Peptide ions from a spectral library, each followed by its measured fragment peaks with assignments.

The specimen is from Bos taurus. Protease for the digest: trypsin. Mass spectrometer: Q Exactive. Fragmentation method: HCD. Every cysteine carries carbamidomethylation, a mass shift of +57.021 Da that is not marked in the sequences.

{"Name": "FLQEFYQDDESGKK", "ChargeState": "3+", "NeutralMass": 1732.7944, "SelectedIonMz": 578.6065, "moz": [1069.477, 958.543, 957.557, 932.433, 914.424, 906.421, 889.391, 864.379, 860.486, 845.448, 844.473, 831.446, 829.403, 817.366, 810.951, 803.391, 799.353, 793.346, 778.354, 775.924, 775.432, 761.417, 755.375, 745.397, 737.328, 732.347, 728.818, 728.323, 721.460, 688.321, 644.347, 617.287, 548.302, 523.263, 516.286, 466.721, 464.263, 457.710, 419.258, 414.272, 361.235, 312.228, 303.997, 298.213, 266.160, 261.158, 258.108, 242.149, 233.165, 227.175, 215.138, 213.159, 213.033, 201.122, 199.181, 199.145, 186.123, 185.164, 185.129, 175.119, 173.128, 171.149, 157.134, 147.113], "ab": [16, 15, 33, 79, 14, 24, 16, 20, 36, 29, 27, 26, 19, 61, 14, 31, 22, 21, 38, 16, 15, 52, 18, 80, 18, 17, 64, 35, 62, 25, 46, 19, 15, 26, 15, 27, 18, 20, 17, 35, 15, 34, 24, 22, 19, 19, 17, 14, 87, 55, 19, 20, 18, 16, 100, 39, 18, 25, 60, 19, 14, 26, 58, 27], "annotation": ["y9+", "", "", "", "", "y8+", "y8-NH3+", "", "", "", "", "", "", "", "", "", "", "", "y7+", "", "", "", "", "", "y12++", "", "y12-NH3++", "y12-H2O++", "", "", "", "", "y5+", "", "", "", "", "", "y4+", "", "", "", "", "", "", "b2+", "", "", "a2+", "", "", "", "", "", "", "", "", "", "", "", "", "", "", "y1+"]}
Confidence in the match: high

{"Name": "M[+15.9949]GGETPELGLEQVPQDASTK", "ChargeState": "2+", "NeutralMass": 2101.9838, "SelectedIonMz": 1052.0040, "moz": [1612.386, 1611.832, 1543.712, 1542.734, 1457.667, 1388.682, 1385.745, 1373.144, 1372.623, 1357.634, 1340.646, 1291.633, 1272.646, 1242.579, 1241.555, 1216.639, 1204.527, 1194.584, 1121.594, 1107.553, 1102.540, 1034.620, 1024.632, 983.448, 973.509, 942.454, 935.500, 866.470, 845.441, 831.362, 829.485, 812.464, 806.423, 746.369, 701.422, 694.845, 679.349, 675.343, 631.275, 586.394, 518.191, 504.162, 492.176, 474.167, 473.308, 468.138, 445.250, 428.178, 406.234, 403.162, 391.128, 360.224, 335.193, 303.982, 275.104, 265.118, 247.108, 246.182, 227.067, 215.803, 215.777, 205.065, 175.120, 147.113], "ab": [4, 27, 10, 8, 10, 19, 7, 8, 7, 9, 5, 12, 20, 7, 13, 4, 4, 5, 5, 5, 9, 10, 10, 4, 5, 8, 4, 7, 10, 5, 7, 7, 9, 91, 21, 100, 5, 6, 5, 8, 10, 4, 16, 13, 18, 4, 5, 5, 9, 8, 11, 12, 4, 10, 7, 11, 15, 6, 5, 16, 25, 5, 5, 7], "annotation": ["", "y15+", "", "", "", "", "y13+", "", "", "b13+", "", "", "y12+", "", "b12-NH3+", "", "", "", "", "", "y10+", "", "", "b10-H2O+", "y9+", "", "", "", "y8+", "b8+", "", "", "y15++", "y7+", "", "", "", "", "", "", "", "", "b5+", "b5-H2O+", "", "", "", "b5-CH4SO+", "y4+", "", "b4+", "", "y3+", "", "", "", "", "", "", "", "", "b2+", "", "y1+"]}
Confidence in the match: high

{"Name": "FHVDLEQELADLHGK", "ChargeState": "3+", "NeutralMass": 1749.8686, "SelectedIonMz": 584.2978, "moz": [1071.507, 1055.523, 1041.442, 1040.467, 1022.464, 1021.504, 1001.459, 998.450, 974.437, 973.450, 968.496, 943.543, 942.457, 934.466, 882.455, 869.414, 855.404, 830.445, 826.349, 807.447, 795.382, 791.386, 768.383, 759.416, 753.424, 741.353, 692.344, 670.254, 667.338, 640.344, 613.301, 612.316, 575.776, 569.304, 567.261, 566.265, 536.255, 535.278, 523.219, 499.229, 454.275, 384.202, 380.156, 341.193, 303.978, 285.136, 283.142, 260.197, 245.078, 229.118, 227.175, 226.119, 215.103, 207.114, 201.123, 199.180, 195.112, 187.108, 185.166, 175.119, 173.129, 173.056, 171.114, 147.113], "ab": [22, 30, 16, 45, 23, 30, 12, 23, 17, 17, 29, 39, 50, 18, 17, 15, 48, 21, 42, 21, 15, 13, 26, 19, 39, 34, 22, 22, 16, 60, 14, 31, 35, 26, 15, 34, 18, 23, 21, 13, 15, 17, 14, 15, 45, 30, 13, 19, 14, 27, 22, 15, 18, 16, 100, 35, 19, 60, 15, 19, 30, 16, 22, 60], "annotation": ["", "", "", "", "", "", "", "b8+", "", "", "", "", "", "", "y8+", "b7+", "", "", "", "", "", "", "", "", "y7+", "b6+", "", "", "", "y6+", "", "b5+", "", "y5+", "", "", "", "", "", "b4+", "y4+", "b3+", "", "y3+", "", "b2+", "", "", "", "", "", "", "", "", "", "", "", "y2-NH3+", "", "", "", "", "", "y1+"]}
Confidence in the match: high